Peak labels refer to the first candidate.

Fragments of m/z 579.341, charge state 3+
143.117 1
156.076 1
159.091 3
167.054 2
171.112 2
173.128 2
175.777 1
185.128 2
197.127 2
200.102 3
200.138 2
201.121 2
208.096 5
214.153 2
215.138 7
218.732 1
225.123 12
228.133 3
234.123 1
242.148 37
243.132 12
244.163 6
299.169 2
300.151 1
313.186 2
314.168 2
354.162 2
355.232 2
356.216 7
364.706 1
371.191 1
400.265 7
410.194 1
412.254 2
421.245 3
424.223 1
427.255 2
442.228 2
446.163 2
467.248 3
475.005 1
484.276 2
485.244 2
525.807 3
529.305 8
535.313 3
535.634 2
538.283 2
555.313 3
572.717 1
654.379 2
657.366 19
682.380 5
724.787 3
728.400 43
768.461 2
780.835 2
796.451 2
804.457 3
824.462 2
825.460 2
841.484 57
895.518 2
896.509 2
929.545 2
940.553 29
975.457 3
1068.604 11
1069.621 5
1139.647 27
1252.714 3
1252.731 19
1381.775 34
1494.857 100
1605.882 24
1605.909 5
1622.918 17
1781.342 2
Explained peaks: 1494.857 = y13, 841.484 = y7, 728.400 = y6, 242.148 = b2, 1381.775 = y12, 940.553 = y8, 1139.647 = y10, 1605.882 = y14-NH3, 1252.731 = y11, 657.366 = y5, 1622.918 = y14, 225.123 = b2-NH3, 243.132 = internal-LE, 1068.604 = y9, 529.305 = y4, 356.216 = internal-LEL, 215.138 = internal-LE-CO, 400.265 = y3, 244.163 = y2, 682.380 = y12-H2O^2, 200.102 = internal-AQ, 467.248 = b4-NH3, 421.245 = y7^2, 228.133 = internal-QV, 525.807 = y9-H2O^2, 214.153 = a2, 796.451 = b7, 313.186 = internal-LAQ, 442.228 = internal-ELAQ, 484.276 = b4, 768.461 = a7, 895.518 = b8, 185.128 = internal-LA, 412.254 = internal-LAQV, 824.462 = y7-NH3, 200.138 = internal-QV-CO, 299.169 = internal-AQV, 485.244 = internal-AQER, 314.168 = internal-ELA, 355.232 = b3, 427.255 = internal-LELA, 371.191 = internal-QLE, 364.706 = y6^2
Proposed sequence: LQLELAQVLAQERPK
Estimated confidence: 0.99
Also possible: none close
Mods: none
Elemental formula: C77H134N22O23
Share of listed intensity explained: 88%
Backbone bonds with an ion: 13 of 14
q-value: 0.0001
Protein match: Fatty acid synthase (FASN, P49327)
Peptide ends: one end was not made by the enzyme
Order taken from the database: P14-K15

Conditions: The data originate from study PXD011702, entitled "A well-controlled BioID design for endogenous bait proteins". The sample comes from Homo sapiens. Conditions of this sample: strain: HCT116; material: cells; treatment: doxorubicin and biotin; dose: doxorubicin 1 µM; biotin 50 µM; time: 24 h; medium: McCoy's 5A with dialyzed FBS; extract: streptavidin enrichment of biotinylated proteins. The proteins had been digested by trypsin. MS used: Q Exactive. These are deconvoluted peaks, so an ion of higher charge, the precursor included, can appear at its 1+ m/z.